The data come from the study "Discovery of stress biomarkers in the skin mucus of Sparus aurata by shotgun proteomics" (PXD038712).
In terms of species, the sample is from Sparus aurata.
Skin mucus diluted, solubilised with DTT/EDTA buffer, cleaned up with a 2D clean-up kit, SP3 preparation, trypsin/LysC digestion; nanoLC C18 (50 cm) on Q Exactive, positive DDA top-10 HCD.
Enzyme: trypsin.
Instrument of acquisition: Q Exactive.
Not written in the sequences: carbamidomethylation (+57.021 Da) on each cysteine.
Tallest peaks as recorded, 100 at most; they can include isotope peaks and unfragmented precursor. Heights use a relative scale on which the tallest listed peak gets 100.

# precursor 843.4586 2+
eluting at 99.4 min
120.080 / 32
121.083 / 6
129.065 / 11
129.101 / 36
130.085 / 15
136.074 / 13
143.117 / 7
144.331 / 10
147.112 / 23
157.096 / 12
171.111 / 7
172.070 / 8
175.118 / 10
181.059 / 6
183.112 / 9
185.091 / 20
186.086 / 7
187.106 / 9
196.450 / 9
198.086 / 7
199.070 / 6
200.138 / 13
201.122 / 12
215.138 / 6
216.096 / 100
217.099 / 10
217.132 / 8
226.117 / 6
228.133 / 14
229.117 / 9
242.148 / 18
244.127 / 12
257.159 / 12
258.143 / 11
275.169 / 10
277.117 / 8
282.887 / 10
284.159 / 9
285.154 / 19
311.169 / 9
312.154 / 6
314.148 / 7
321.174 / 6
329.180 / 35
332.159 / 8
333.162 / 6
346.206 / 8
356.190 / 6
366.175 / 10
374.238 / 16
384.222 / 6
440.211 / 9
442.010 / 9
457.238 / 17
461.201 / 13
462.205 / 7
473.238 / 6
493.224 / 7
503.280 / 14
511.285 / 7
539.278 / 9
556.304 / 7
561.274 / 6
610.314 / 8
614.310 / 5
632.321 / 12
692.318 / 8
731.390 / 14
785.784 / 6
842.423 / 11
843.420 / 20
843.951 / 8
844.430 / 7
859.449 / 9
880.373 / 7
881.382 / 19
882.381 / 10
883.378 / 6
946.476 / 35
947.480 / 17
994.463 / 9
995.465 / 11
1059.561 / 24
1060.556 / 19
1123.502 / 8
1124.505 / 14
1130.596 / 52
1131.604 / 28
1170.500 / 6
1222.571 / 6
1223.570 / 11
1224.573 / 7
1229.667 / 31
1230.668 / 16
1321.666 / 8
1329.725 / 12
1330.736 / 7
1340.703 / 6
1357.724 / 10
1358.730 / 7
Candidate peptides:
1. TNIQVALSQVEEVQK (99%)
Chemical formula: C72H124N20O26; Monoisotopic mass: 1684.8996 Da; Error: +1.8 ppm; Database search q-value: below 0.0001; Species: Sparus aurata; Measured neutral mass: 1684.903 Da
Peaks accounted for: y1 = 147.112, y2 = 275.169, y3 = 374.238, y4 = 503.280, y5 = 632.321, y6 = 731.390, y7 = 859.449, y8 = 946.476, y9 = 1059.561, y10 = 1130.596, y11 = 1229.667, y12 = 1357.724, b2 = 216.096, b3 = 329.180, b4 = 457.238, b5 = 556.304, y1-H2O = 129.101, y1-NH3 = 130.085, y2-H2O = 257.159, y2-NH3 = 258.143, y5-H2O = 614.310, y12-NH3 = 1340.703, b2-H2O = 198.086, b2-NH3 = 199.070, b3-H2O = 311.169, b3-NH3 = 312.154, b4-NH3 = 440.211, b5-NH3 = 539.278, b6-NH3 = 610.314, internal VA-CO = 143.117, internal VA = 171.111, internal LS-H2O = 183.112, internal NI-CO = 200.138, internal LS = 201.122, internal NI = 228.133, internal VE = 229.117, internal IQ = 242.148, internal NIQ = 356.190, b2 M+1 = 217.099, y8 M+1 = 947.480, y9 M+1 = 1060.556, y10 M+1 = 1131.604, y11 M+1 = 1230.668, y12 M+1 = 1358.730